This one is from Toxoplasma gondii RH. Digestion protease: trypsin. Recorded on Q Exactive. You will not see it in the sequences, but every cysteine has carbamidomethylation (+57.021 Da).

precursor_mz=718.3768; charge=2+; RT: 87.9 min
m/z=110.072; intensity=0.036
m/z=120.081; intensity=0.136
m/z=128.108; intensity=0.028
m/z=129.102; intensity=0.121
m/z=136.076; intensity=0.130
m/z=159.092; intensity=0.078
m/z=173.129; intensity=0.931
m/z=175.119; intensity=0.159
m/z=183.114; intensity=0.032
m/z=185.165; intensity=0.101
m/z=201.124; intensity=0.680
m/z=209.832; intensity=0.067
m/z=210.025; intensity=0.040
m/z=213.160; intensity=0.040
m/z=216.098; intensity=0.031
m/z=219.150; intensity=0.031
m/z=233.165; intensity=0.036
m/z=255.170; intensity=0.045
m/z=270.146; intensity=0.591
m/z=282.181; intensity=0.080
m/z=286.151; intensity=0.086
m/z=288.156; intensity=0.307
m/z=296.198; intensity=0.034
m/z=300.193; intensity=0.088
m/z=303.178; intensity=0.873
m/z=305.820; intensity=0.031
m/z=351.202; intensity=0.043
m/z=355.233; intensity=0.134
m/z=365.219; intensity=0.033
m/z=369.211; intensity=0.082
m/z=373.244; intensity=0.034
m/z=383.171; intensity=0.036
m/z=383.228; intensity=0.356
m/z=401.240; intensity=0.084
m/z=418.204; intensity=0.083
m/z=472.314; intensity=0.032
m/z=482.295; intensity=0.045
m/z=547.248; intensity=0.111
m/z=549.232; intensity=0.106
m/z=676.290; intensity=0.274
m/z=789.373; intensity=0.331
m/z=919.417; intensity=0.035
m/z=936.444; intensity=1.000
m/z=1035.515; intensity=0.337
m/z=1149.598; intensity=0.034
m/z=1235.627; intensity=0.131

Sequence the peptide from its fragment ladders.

Precursor m/z = 718.3768, charge = 2+, neutral mass = 1434.739 Da.

From the C-terminus, the y series, with water plus one proton (19.018) as its origin:
y1 175.119: +156.101 = R
y2 303.178: +128.059 = Q
y3 418.204: +115.026 = D
y4 547.248: +129.044 = E
y5 676.290: +129.042 = E
y6 789.373: +113.083 = L/I
y7 936.444: +147.071 = F
y8 1035.515: +99.071 = V
y10 1235.627: +200.112 = a gap that could be L/I + S, or T + V
Delta mass, final y ion to intact peptide (MH+): 200.12 = a gap that could be L/I + S, or T + V

b series, N-terminal residue first, counted from a proton (1.007):
b2 201.124: +200.117 = a gap that could be L/I + S, or T + V
b3 288.156: +87.032 = S
b4 401.240: +113.084 = L/I

Sequence with mass gaps: [200.117 Da]SLVFLEEDQR. Leu and Ile weigh the same, so both are written L.

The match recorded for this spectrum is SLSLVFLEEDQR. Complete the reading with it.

200.117: SL, 200.116 by calculation
The peptide's calculated mass is 1434.735 Da.

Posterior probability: 0.99
Matched peaks: 120.081 (imm(F)), 173.129 (a2), 175.119 (y1), 183.114 (b2-H2O), 185.165 (LV-CO internal), 201.124 (b2), 213.160 (LV internal), 270.146 (b3-H2O), 282.181 (SLV-H2O internal), 286.151 (y2-NH3), 288.156 (b3), 300.193 (SLV internal), 303.178 (y2), 373.244 (a4), 383.228 (b4-H2O), 401.240 (b4), 418.204 (y3), 482.295 (b5-H2O), 547.248 (y4), 676.290 (y5), 789.373 (y6), 919.417 (y7-NH3), 936.444 (y7), 1035.515 (y8), 1235.627 (y10)